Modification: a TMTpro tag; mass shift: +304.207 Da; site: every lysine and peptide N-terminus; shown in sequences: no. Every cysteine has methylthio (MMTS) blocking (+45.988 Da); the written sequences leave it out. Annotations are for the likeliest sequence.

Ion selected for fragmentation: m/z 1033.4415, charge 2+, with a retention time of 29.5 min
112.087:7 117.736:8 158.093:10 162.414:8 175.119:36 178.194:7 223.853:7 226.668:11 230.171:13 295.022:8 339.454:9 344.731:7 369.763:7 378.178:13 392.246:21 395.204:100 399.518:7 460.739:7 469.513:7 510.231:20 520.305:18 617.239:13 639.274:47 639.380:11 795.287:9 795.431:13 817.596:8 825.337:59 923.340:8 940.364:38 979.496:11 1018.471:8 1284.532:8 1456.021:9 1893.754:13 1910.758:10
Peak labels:
  175.119 y1 +R
  395.204 y3 +YG
  510.231 y4 +D
  639.274 y5 +E
  825.337 y7 +AD
  940.364 y8 +D
  392.246 b1 +S
  520.305 b2 +Q
  795.431 b4 +FQ
  158.093 y1-NH3
  378.178 y3-NH3
  923.340 y8-NH3
  639.380 a3
  112.087 imm(R-NH3)
Likeliest peptide: SQFQESDDADEDYGR
Match confidence: 99%
Other possibilities: n/a
Mods: only the fixed ones
Bond coverage: 9 of 14
Protein's organism: Homo sapiens
Specificity: one end was not made by the enzyme

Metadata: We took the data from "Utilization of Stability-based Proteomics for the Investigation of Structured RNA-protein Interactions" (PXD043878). The biological material was derived from Homo sapiens. Sample conditions: strain: LNCaP; material: nuclear lysate. Protease for the digest: trypsin. The instrument was Orbitrap Exploris 480, and the fragmentation method was HCD.